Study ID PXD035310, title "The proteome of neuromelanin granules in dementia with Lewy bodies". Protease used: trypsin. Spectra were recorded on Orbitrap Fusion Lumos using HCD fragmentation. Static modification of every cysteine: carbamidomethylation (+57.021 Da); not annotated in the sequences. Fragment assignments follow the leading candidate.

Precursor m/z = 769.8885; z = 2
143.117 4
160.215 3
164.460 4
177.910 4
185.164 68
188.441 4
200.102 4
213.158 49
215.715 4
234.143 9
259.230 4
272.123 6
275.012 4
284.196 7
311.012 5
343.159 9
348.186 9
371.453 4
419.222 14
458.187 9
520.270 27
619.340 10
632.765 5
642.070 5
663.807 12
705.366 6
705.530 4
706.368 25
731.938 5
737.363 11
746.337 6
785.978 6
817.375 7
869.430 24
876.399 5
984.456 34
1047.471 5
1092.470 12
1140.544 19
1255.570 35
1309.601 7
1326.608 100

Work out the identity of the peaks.
234.14: y2 +SK, 348.19: y3 +N, 419.22: y4 +A, 520.27: y5 +T, 619.34: y6 +V, 706.37: y7 +S, 869.43: y8 +Y, 984.46: y9 +D, 1140.54: y10 +K(+27.99), 1255.57: y11 +D, 1326.61: y12 +A, 663.81: y12²⁺, 213.16: b2 +IV, 284.20: b3 +A, 185.16: a2, 272.12: int(DK(+27.99)), 343.16: int(ADK(+27.99)), 458.19: int(ADK(+27.99)D)

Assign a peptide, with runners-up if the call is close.
IVADK(+27.99)DYSVTANSK [probable]

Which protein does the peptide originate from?
L-lactate dehydrogenase B chain (LDHB, P07195), residues 78 to 91.

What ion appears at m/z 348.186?
m/z: 348.186 | Ion: y3 | Description: the last 3 residues (NSK), charge 1+

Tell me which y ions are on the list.
y2, y3, y4, y5, y6, y7, y8, y9, y10, y11 and y12.